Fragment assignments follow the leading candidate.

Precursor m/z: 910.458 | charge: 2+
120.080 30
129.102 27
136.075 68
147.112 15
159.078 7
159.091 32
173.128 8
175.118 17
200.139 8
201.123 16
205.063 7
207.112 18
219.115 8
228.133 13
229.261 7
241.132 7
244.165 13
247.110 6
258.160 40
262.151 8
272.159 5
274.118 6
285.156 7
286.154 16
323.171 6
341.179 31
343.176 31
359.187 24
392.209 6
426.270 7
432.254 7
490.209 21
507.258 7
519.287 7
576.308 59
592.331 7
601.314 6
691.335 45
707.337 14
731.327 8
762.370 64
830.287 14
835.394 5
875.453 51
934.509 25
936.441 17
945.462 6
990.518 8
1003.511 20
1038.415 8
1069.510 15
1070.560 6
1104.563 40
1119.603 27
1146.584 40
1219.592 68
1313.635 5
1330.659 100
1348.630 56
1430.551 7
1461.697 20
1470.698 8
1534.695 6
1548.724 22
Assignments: 159.078 = b2, 173.128 = internal IS-28, 175.118 = y1, 201.123 = internal IS, 244.165 = a3, 262.151 = y2, 272.159 = b3, 341.179 = b4-18, 359.187 = b4, 432.254 = y4, 519.287 = y5, 576.308 = y6, 601.314 = b6, 691.335 = y7, 762.370 = y8, 875.453 = y9, 1003.511 = y10, 1104.563 = y11, 1219.592 = y12, 1348.630 = y13, 1461.697 = y14
Rank 1: TGISLEDTQLADGSGLSR
Match confidence: 0.99
PTMs: none | Chemical formula: C74H126N22O31 | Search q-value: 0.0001 | From protein: D-alanyl-D-alanine carboxypeptidase/D-alanyl-D-alanine-endopeptidase (VC_0632, Q9KU91) | Neutral mass: 1818.901 Da | Stretches of unproven order: T1-G2, G15-L16

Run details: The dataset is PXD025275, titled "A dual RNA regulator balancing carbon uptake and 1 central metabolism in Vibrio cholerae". The sample was taken from Vibrio cholerae O1 biovar El Tor str. N16961. Cleaved with trypsin. Measured on Q Exactive Plus (HCD).